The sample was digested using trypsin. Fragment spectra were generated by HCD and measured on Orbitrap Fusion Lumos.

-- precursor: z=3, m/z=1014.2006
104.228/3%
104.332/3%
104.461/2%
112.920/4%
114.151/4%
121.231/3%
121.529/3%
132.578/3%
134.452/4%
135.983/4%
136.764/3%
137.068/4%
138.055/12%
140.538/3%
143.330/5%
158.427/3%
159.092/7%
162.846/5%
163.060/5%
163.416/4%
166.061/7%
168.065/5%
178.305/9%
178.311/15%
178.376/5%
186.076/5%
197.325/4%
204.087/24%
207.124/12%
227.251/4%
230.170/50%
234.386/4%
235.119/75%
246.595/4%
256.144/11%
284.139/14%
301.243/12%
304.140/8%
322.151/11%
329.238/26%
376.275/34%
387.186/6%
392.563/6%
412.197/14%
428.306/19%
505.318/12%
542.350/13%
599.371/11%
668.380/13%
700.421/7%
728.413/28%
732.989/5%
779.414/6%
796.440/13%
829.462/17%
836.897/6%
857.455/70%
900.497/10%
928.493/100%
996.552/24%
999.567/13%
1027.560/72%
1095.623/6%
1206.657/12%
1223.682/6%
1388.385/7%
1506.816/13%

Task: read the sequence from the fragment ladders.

The precursor ion at m/z 1014.2006 carries charge 3+, so its neutral mass is 3039.580 Da.

The y series goes from the C-terminus, and its starting value is water plus a proton (19.018):
y1 376.275: +357.257 = K(+229.16)
y2 505.318: +129.043 = E
y3 668.380: +163.062 = Y
y4 796.440: +128.060 = Q
y6 996.552: +200.112 = a gap, perhaps L/I + S, or T + V
y7 1095.623: +99.071 = V
y8 1223.682: +128.059 = Q
y10 1506.816: +283.134 = a gap, perhaps P + W
Interval from the last y ion to the full peptide (MH+): 1533.77 = an unassigned stretch

The b ions, taken from the N-terminus, build up from a proton (1.007):
b1 329.238: +328.231 = V with the terminal +229.16
b2 428.306: +99.068 = V
b3 542.350: +114.044 = N
b4 599.371: +57.021 = G
b5 728.413: +129.042 = E
b6 857.455: +129.042 = E
b7 928.493: +71.038 = A
b8 1027.560: +99.067 = V

Joining the ladders at b 1027.560 and y 1506.816: 507.22 = an unassigned stretch

The steps fix [TMT6plex]-VVNGEEAV(507.22 Da)(283.134 Da)QV(200.112 Da)QYEK[TMT6plex], where a mass stands for residues that they leave open.

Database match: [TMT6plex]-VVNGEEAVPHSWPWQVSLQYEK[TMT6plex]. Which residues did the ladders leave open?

PHSW accounts for the 507.22 gap (calc. 507.223).
PW accounts for the 283.134 gap (calc. 283.132).
SL accounts for the 200.112 gap (calc. 200.116).
Whole peptide: calculated 3039.586 Da, measured 3039.580.

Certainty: near certain
Peaks accounted for: {"y1+": 376.275, "y2+": 505.318, "y3+": 668.380, "y4+": 796.440, "y6+": 996.552, "y7+": 1095.623, "y8+": 1223.682, "y10+": 1506.816, "b1+": 329.238, "b2+": 428.306, "b3+": 542.350, "b4+": 599.371, "b5+": 728.413, "b6+": 857.455, "b7+": 928.493, "b8+": 1027.560, "y4-NH3+": 779.414, "y8-NH3+": 1206.657, "a1+": 301.243, "a5+": 700.421, "a6+": 829.462, "a7+": 900.497, "a8+": 999.567, "PH-CO internal": 207.124, "PH internal": 235.119, "WP-CO internal": 256.144, "WP internal": 284.139, "PHS-H2O internal": 304.140, "PHS internal": 322.151, "PWQ internal": 412.197, "W immonium": 159.092, "whole tag": 230.170}